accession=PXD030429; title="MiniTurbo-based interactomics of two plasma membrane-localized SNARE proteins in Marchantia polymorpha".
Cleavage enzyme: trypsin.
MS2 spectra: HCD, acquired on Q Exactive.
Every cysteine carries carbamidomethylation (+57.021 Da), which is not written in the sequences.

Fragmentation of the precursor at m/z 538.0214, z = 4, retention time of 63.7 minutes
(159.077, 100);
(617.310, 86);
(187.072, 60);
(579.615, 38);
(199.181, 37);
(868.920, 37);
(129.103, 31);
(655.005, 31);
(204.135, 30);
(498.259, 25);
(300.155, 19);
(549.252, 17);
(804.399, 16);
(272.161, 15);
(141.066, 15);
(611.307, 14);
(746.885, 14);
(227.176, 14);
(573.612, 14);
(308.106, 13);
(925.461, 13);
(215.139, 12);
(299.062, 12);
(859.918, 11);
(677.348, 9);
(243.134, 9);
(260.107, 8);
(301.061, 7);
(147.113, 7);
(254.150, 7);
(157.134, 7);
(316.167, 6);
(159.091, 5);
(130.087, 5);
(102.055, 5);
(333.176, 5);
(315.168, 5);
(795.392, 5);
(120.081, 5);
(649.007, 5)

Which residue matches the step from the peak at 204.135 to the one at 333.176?
With a residue mass of 129.043, glutamate (E) matches the gap of 129.041.

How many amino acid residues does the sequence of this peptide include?
It has 20 residues.

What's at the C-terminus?
It is lysine (K).

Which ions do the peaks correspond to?
147.113 y1 +K, 204.135 y2 +G, 333.176 y3 +E, 549.252 y5 +SE, 677.348 y6 +K, 746.885 y14++, 498.259 y14+++, 804.399 y15++ +D, 868.920 y16++ +E, 579.615 y16+++, 925.461 y17++ +L, 617.310 y17+++, 655.005 y18+++ +L, 187.072 b2 +DA, 300.155 b3 +L, 129.103 y1-H2O, 130.087 y1-NH3, 315.168 y3-H2O, 795.392 y15-H2O++, 859.918 y16-H2O++, 159.077 a2, 272.161 a3, 199.181 int LL-CO, 215.139 int LE-CO, 227.176 int LL, 243.134 int LE, 102.055 E immonium

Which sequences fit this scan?
DALLEDLRASTGTEKSEEGK
Probability correct: 99%

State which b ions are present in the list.
b2 and b3.

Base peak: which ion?
The ion a2 gives the peak at m/z 159.077; it corresponds to the first 2 residues (DA), charge 1+, minus CO.

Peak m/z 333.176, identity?
The identity of the m/z 333.176 peak is y3: the last 3 residues (EGK), charge 1+.